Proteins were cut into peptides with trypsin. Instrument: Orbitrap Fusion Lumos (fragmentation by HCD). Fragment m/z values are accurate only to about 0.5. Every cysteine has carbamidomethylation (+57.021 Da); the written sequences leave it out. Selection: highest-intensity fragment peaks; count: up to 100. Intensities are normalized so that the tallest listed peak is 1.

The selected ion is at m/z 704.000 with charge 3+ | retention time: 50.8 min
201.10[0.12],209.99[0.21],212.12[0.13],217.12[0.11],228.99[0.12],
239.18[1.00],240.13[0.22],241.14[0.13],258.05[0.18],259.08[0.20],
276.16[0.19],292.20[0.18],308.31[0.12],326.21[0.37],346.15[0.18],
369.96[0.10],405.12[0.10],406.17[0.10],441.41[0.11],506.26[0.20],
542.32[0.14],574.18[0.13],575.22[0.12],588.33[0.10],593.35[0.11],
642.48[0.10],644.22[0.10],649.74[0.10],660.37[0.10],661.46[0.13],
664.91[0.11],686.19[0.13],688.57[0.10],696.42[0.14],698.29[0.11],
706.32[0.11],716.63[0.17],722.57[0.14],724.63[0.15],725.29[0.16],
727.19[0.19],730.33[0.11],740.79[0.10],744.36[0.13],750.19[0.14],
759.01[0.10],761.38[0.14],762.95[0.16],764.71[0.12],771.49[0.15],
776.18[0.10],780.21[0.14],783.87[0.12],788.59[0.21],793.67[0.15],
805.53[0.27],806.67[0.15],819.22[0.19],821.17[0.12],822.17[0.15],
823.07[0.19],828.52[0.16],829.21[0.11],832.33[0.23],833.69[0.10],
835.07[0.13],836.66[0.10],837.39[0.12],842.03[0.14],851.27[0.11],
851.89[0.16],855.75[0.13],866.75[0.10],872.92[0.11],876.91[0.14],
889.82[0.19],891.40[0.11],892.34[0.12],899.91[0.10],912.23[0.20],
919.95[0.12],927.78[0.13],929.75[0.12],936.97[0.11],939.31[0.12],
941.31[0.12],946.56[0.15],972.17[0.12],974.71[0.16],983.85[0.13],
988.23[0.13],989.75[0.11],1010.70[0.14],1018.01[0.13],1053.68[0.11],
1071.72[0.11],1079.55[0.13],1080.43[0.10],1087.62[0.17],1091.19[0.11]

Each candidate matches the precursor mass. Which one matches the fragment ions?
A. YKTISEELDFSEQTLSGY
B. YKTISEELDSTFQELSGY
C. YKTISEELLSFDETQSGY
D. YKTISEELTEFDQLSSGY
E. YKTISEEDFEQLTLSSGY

B. Per candidate, the matched b and y ions number 9 for A, 11 for B, 9 for C, 7 for D and 9 for E.

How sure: 99%
Assigned peaks:
y2	239.18
y3	326.21
b2	292.20
b8-H2O	946.56
y6	696.42
b9	1079.55
b5	593.35
b9 isotope	1080.43
b14++	836.66